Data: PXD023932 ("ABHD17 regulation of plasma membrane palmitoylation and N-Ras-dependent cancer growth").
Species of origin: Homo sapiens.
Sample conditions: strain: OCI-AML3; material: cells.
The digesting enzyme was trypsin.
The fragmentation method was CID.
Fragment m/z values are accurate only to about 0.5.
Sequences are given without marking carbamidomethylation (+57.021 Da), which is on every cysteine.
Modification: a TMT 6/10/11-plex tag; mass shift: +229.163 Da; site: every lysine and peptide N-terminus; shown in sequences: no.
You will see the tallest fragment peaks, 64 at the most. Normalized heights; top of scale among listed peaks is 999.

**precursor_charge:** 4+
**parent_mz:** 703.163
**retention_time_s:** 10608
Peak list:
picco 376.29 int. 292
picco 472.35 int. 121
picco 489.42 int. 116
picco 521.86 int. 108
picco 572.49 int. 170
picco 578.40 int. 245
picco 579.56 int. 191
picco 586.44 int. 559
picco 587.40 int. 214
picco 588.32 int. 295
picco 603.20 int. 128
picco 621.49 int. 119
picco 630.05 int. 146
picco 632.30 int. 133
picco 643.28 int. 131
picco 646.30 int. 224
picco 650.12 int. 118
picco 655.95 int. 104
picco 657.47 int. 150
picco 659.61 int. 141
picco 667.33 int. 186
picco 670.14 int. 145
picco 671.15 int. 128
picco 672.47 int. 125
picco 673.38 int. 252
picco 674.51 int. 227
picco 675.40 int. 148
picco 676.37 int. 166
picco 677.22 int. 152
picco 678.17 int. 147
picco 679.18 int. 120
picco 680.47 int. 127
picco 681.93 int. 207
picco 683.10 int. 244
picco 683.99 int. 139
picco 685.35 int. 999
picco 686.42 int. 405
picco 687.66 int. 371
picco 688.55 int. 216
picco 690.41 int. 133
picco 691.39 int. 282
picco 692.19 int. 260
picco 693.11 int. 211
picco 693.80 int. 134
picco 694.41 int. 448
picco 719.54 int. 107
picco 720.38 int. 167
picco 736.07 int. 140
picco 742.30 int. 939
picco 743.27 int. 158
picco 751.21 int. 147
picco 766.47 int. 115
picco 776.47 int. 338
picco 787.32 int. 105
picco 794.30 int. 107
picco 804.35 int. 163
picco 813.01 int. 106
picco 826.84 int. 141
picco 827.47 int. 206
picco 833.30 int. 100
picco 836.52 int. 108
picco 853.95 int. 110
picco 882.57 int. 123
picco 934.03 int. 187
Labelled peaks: y1 (376.29); y2 (489.42); y3 (586.44); y3 isotope (587.40); y9 2+ (751.21); b11 2+ (776.47); b14 2+ (934.03)
Putative IDs:
#1 LDDLFLESFEITDVKPLK (high)
Mods: only the fixed ones
Elemental formula: C123[13C]12H216N23[15N]3O37
Theoretical neutral mass: 2808.6133 Da
Matched intensity: 14%
Bonds covered: 6 of 17
Organism: Homo sapiens
Observed mass: 2808.623 Da
Order not shown by the fragments: L1-F9, E10-I11, T12-V14